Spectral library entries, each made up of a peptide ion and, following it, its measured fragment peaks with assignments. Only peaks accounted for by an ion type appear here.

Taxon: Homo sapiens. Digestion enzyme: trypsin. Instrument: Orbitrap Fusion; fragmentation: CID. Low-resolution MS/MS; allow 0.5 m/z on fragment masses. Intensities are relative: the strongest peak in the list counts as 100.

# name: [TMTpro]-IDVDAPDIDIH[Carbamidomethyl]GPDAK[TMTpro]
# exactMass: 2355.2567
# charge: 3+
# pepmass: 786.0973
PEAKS
418.37 Th, 8 = b_1
451.32 Th, 47 = y_1
522.37 Th, 51 = y_2
523.31 Th, 10 = y_2 isotope
533.31 Th, 26 = b_2
534.36 Th, 9 = b_2 isotope
549.92 Th, 100 = y_7++
632.49 Th, 9 = b_3
663.76 Th, 25 = y_9++
734.51 Th, 72 = y_4
735.46 Th, 18 = y_4 isotope
747.49 Th, 71 = b_4
748.42 Th, 19 = b_4 isotope
774.68 Th, 27 = b_11-H2O++
791.53 Th, 41 = y_5
792.52 Th, 17 = y_5 isotope
805.61 Th, 51 = y_12++
812.02 Th, 72 = b_12++
818.54 Th, 32 = b_5
819.52 Th, 14 = b_5 isotope
912.78 Th, 43 = y_14++
918.07 Th, 84 = b_14++
953.64 Th, 17 = b_15++
970.15 Th, 32 = y_15++
985.48 Th, 19 = y_6
1030.55 Th, 29 = b_7
1258.69 Th, 70 = b_9
1259.70 Th, 23 = b_9 isotope
1371.73 Th, 53 = b_10
1372.77 Th, 30 = b_10 isotope
Est. probability: 0.90